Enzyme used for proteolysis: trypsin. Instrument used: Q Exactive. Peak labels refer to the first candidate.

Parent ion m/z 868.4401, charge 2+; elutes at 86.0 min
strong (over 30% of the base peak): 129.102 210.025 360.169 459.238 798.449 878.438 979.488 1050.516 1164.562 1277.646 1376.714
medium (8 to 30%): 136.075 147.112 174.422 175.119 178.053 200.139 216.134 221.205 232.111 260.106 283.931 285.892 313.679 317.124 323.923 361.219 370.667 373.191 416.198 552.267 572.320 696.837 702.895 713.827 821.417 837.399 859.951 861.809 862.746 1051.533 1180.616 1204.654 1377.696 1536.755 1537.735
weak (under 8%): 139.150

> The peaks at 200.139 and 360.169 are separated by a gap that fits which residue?
Gap of 160.030 observed, consistent with residue mass 160.031 for cysteine (C) with carbamidomethylation.

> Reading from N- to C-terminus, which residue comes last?
Arginine, i.e. R.

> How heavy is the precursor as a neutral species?
(m/z − 1.00728) × 2 = 1734.866 Da.

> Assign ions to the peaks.
| m/z | ion |
|---|---|
| 1164.56 | y11 |
| 979.49 | y9 |
| 1277.65 | y12 |
| 1050.52 | y10 |
| 878.44 | y8 |
| 1376.71 | y13 |
| 360.17 | b3 |
| 459.24 | b4 |
| 260.11 | internal-C(cam)V |
| 361.22 | y3 |
| 821.42 | y7 |
| 232.11 | internal-C(cam)V-CO |
| 200.14 | b2 |
| 1536.76 | y14 |
| 572.32 | b5 |
| 175.12 | y1 |
| 373.19 | internal-C(cam)VI |

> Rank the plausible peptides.
AKC(cam)VINATGPFTDSVR
Reliability: high, 99%

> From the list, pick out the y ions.
y1, y3, y7, y8, y9, y10, y11, y12, y13 and y14.

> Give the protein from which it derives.
Glycerol-3-phosphate dehydrogenase, mitochondrial (GPD2, P43304, Homo sapiens), residues 283 to 298.

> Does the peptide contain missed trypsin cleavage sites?
1, namely after K2.

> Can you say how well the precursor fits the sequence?
Theoretical m/z 868.4434; mass error -3.8 ppm.